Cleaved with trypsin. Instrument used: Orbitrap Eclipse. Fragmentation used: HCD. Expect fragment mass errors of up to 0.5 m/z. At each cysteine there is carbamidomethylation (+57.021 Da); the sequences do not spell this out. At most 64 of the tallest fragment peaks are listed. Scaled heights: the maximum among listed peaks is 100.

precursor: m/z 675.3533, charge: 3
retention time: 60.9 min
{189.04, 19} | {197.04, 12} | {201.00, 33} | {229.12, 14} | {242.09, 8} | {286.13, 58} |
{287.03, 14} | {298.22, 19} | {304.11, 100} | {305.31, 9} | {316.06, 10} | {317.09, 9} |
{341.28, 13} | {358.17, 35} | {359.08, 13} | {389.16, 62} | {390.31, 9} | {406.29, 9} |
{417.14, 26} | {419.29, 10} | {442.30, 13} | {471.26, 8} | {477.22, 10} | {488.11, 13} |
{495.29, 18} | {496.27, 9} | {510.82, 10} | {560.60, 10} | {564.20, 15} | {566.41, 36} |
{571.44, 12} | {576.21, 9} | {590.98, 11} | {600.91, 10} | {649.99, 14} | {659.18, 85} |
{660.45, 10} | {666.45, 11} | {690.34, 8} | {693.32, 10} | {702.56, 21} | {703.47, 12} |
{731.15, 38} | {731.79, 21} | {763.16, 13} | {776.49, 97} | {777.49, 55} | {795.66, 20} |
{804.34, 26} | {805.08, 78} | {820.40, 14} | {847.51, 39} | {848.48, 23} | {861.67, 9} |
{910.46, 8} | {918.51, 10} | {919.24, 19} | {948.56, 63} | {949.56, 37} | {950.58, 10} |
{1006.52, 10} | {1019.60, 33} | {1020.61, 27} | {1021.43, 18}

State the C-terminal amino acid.
Residue: lysine (K).

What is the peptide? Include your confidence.
- TSDIFGSPVTATAPLAHPNK 99%

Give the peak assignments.
b_2 (189.04); b_3-18 (286.13); b_3 (304.11); y_3 (358.17); b_4 (417.14); y_4 (495.29); b_5 (564.20); y_5 (566.41); y_13^2 (659.18); b_7-18 (690.34); y_14^2 (702.56); y_15^2 (731.15); y_7 (776.49); y_7 M+1 (777.49); y_8 (847.51); y_8 M+1 (848.48); y_18^2 (918.51); y_9 (948.56); y_9 M+1 (949.56); y_10 (1019.60); y_10 M+1 (1020.61)

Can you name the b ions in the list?
b2, b3, b4 and b5.

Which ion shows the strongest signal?
The ion b_3 accounts for m/z 304.11: the first 3 residues (TSD), charge 1+.

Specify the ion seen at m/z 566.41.
It is y_5 at m/z 566.41: the last 5 residues (AHPNK), charge 1+.